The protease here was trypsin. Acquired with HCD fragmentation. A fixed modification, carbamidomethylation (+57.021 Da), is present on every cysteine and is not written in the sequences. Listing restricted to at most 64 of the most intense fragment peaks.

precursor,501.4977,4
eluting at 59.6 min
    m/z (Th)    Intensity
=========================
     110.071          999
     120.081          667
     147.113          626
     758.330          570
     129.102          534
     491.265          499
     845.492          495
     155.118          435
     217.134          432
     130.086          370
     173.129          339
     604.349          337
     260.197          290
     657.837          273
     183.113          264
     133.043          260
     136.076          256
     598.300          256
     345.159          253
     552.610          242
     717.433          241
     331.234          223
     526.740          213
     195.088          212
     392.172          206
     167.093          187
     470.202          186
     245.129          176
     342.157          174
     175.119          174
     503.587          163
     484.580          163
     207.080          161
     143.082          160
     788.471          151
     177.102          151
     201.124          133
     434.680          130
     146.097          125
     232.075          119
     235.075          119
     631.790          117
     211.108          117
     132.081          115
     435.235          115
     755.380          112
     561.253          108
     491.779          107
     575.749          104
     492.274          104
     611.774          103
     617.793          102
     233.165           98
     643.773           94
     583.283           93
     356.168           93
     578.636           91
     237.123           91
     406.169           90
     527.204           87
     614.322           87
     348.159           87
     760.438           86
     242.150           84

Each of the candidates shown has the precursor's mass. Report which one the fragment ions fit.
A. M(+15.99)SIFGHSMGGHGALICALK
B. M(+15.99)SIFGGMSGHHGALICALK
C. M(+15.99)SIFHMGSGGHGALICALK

(A)
For the b and y ions, the match counts are 18 for A, 15 for B and 14 for C.

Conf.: confident, 99%
Marked peaks:
imm H 110.071
imm F 120.081
y1 147.113
b7-H2O 758.330
y1-H2O 129.102
y4 491.265
y8 845.492
y1-NH3 130.086
internal SI-CO 173.129
y5 604.349
y2 260.197
y13++ 657.837
internal SI-H2O 183.113
imm C(cam) 133.043
b6++ 345.159
y16+++ 552.610
y6 717.433
y3 331.234
internal GH 195.088
internal GH-CO 167.093
internal FGH 342.157
y15+++ 503.587
y14+++ 484.580
a2 207.080
y7 788.471
internal SI 201.124
internal CA 232.075
b2 235.075
y9++ 491.779
b13++ 643.773
y12++ 614.322
b3 348.159
internal GAL 242.150